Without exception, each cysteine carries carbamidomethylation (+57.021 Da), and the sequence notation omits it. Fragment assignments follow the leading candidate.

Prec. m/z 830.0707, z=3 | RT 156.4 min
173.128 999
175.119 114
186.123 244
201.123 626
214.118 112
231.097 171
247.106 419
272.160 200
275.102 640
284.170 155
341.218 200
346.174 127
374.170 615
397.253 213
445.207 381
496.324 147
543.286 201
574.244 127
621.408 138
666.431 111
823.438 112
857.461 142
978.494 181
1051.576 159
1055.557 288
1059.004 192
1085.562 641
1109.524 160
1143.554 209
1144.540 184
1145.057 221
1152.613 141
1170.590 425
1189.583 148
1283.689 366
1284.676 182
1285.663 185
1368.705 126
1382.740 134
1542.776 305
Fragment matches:
mz,ion
284.17,y2
397.25,y3
496.32,y4
666.43,y6
1055.56,y9
1170.59,y10
1283.69,y11
1382.74,y12
1542.78,y13
978.49,y18++
1144.54,y21++
201.12,b2
272.16,b3
173.13,a2
Likeliest peptide: TVATCGGEAVCVIDCQTGIVLHK - secure
Modified residues: only the fixed ones | Elemental formula: C103H174N30O35S3 | Precursor mass error: -0.7 ppm | Matched intensity: 42% | Cleavages seen: 12 of 22 | Protein match: Leucine-rich repeat and WD repeat-containing protein 1 (LRWD1, Q9UFC0) | Position in protein: 312-334 | Species: Homo sapiens | Measured neutral mass: 2487.190 Da

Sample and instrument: In terms of species, the sample is from Homo sapiens. Experimental condition: strain: K562; treatment: none (nuclear proteome); extract: nuclear extract, FASP digest; method: label-free, UPS2 spike-in. How were the ions fragmented? By HCD.